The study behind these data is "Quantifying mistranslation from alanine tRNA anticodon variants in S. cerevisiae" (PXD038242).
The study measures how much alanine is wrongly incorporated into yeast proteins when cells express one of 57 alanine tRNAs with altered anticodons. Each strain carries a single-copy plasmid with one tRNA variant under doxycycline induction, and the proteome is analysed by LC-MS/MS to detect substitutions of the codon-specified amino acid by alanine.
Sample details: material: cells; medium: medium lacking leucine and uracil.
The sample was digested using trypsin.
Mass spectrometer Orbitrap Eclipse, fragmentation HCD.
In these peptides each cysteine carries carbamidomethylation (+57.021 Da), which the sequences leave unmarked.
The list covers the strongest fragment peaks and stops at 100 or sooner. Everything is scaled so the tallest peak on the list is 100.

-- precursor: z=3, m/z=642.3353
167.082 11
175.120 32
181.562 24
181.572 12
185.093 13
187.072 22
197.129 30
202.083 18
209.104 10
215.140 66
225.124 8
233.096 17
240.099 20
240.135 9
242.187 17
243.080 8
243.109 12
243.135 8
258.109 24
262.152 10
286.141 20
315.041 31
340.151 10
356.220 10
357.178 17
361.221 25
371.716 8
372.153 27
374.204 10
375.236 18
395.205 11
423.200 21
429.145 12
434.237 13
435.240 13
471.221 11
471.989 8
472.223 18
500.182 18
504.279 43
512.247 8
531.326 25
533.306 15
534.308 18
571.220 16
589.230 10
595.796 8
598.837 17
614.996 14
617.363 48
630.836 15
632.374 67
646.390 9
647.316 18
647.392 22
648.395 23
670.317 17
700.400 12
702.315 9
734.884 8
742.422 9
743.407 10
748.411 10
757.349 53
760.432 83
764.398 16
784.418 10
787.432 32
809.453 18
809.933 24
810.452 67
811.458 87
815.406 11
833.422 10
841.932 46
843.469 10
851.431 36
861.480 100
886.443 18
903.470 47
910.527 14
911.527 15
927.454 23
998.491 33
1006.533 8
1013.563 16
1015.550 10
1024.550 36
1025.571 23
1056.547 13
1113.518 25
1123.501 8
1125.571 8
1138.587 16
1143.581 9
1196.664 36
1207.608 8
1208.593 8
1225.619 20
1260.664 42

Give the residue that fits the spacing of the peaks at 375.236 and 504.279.
Here the gap is 129.043, a match for glutamate (E) with its residue mass of 129.043.

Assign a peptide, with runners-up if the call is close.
{"EIDVAHPAAK[Acetyl]SM[Oxidation]LELSR": "99%"}

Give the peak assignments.
215.14 is a2; 617.36 is y5; 841.93 is y15++; 504.28 is y4; 1260.66 is y11; 851.43 is y7; 1196.66 is y11-CH4SO; 175.12 is y1; 787.43 is y7-CH4SO; 809.93 is y15-CH4SO++; 423.20 is internal DVAH; 286.14 is internal DVA; 886.44 is b9-H2O; 375.24 is y3; 647.32 is b6-H2O; 598.84 is y11-CH4SO++; 764.40 is y6; 630.84 is y11++; 1056.55 is b10-H2O; 700.40 is y6-CH4SO; 815.41 is b8-H2O; 340.15 is b3-H2O; 356.22 is internal LEL; 784.42 is y14++; 262.15 is y2; 833.42 is b8; 1143.58 is b11-H2O; 240.14 is internal PAA; 243.14 is b2; 734.88 is y13++; 225.12 is b2-H2O

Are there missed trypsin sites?
Zero.